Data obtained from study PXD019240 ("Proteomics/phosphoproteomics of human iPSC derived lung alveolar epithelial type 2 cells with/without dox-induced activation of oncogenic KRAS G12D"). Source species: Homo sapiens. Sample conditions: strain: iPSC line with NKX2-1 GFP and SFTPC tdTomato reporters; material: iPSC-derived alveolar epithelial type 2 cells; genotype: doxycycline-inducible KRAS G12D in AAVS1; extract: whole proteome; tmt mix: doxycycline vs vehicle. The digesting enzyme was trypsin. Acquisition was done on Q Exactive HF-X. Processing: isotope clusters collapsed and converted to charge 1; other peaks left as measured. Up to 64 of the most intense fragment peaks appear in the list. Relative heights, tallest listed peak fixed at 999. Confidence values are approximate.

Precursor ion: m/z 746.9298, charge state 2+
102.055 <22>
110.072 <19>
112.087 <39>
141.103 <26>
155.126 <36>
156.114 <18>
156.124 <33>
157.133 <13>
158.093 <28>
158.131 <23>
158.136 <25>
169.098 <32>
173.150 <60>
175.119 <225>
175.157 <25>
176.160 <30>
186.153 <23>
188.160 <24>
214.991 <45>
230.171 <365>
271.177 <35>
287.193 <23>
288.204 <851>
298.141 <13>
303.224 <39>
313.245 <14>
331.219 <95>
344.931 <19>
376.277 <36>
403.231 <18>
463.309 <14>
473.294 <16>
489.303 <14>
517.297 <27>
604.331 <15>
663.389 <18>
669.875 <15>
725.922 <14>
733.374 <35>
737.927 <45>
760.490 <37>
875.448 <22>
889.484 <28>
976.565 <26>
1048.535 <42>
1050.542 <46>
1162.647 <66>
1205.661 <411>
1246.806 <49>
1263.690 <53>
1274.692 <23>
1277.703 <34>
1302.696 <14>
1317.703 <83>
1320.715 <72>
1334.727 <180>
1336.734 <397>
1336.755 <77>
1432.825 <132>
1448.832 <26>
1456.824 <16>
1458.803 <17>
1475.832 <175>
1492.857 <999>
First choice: [TMT6plex]-TWSEK[TMT6plex]DLR 99%
PTMs: a TMT 6/10/11-plex tag on the N-terminus and a TMT 6/10/11-plex tag on K5; Explained intensity: 62%; Cleavages seen: 7 of 7; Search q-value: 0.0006; Protein match: CUGBP Elav-like family member 1 (CELF1, Q92879); Protein positions: 26-33; Organism: Homo sapiens
Interpreted peaks:
1492.86	prec
288.20	y2
1205.66	b6
230.17	intact tag
175.12	y1
331.22	b1
1162.65	y7
737.93	prec-H2O++
303.22	a1
112.09	imm(R-NH3)
760.49	y4
733.37	b4
271.18	y2-NH3
158.09	y1-NH3
517.30	b2
976.57	y6
102.06	imm(E)
403.23	y3
604.33	b3
489.30	a2